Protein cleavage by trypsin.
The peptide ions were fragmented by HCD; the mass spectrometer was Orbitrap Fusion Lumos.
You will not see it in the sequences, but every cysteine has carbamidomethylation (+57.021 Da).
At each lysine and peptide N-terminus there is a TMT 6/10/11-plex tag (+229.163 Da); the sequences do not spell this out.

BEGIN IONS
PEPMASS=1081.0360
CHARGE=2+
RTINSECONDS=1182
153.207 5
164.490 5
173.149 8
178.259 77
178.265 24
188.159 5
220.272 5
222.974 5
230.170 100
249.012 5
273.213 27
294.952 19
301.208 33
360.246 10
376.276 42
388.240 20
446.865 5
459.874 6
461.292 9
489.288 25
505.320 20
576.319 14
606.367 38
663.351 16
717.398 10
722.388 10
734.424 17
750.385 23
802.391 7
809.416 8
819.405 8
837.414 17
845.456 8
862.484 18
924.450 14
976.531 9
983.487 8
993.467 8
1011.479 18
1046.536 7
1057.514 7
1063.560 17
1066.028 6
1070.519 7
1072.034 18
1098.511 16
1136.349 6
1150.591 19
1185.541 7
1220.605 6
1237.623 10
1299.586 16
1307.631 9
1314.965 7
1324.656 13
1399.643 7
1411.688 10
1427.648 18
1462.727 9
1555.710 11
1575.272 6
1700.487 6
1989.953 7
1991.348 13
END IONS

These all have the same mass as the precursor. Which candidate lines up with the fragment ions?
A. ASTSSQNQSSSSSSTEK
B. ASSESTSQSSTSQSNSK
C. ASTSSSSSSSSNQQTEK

It's C: ASTSSSSSSSSNQQTEK. The b and y ions that match come to 9 for A, 3 for B and 25 for C.

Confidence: very high
Fragment assignments:
376.276: y1
505.320: y2
606.367: y3
734.424: y4
862.484: y5
976.531: y6
1063.560: y7
1150.591: y8
1237.623: y9
1324.656: y10
1411.688: y11
301.208: b1
388.240: b2
489.288: b3
576.319: b4
663.351: b5
750.385: b6
837.414: b7
924.450: b8
1011.479: b9
1098.511: b10
1185.541: b11
1299.586: b12
1427.648: b13
1555.710: b14
717.398: y4-NH3
845.456: y5-NH3
1046.536: y7-NH3
1220.605: y9-NH3
1307.631: y10-NH3
819.405: b7-H2O
993.467: b9-H2O
273.213: a1
360.246: a2
461.292: a3
722.388: a6
809.416: a7
983.487: a9
1070.519: a10
1399.643: a13
1072.034: parent-H2O 2+
230.170: tag ion